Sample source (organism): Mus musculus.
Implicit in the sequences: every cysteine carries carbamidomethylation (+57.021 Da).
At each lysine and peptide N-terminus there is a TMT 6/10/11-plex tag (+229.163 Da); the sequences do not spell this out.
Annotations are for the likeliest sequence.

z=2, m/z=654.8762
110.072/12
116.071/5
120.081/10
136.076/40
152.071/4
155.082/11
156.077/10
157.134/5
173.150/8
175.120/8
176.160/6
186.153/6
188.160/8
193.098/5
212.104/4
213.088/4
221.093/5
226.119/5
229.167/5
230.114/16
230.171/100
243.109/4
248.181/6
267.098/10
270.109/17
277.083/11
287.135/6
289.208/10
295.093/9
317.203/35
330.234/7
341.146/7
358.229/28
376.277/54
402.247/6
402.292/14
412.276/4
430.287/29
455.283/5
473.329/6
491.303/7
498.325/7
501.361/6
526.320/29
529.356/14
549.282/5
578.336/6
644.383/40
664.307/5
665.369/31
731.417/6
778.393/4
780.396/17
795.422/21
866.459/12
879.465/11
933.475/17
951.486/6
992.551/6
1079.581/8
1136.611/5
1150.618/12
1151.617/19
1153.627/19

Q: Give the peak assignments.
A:
tag ion 230.17
a1 289.21
b1 317.20
y1 376.28
a2 402.29
b2-H2O 412.28
b2 430.29
y2 491.30
a3 501.36
b3 529.36
y3 578.34
b4 644.38
y4 665.37
b5 731.42
y5 780.40
y6 879.47
b7 933.48
y7 992.55

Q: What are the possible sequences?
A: SLVN[+0.9840]SSDK
Probability correct: 99%

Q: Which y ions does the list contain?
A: y1, y2, y3, y4, y5, y6 and y7.

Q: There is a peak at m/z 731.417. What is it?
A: The peak at m/z 731.417 is b5: the first 5 residues (SLVNS), charge 1+.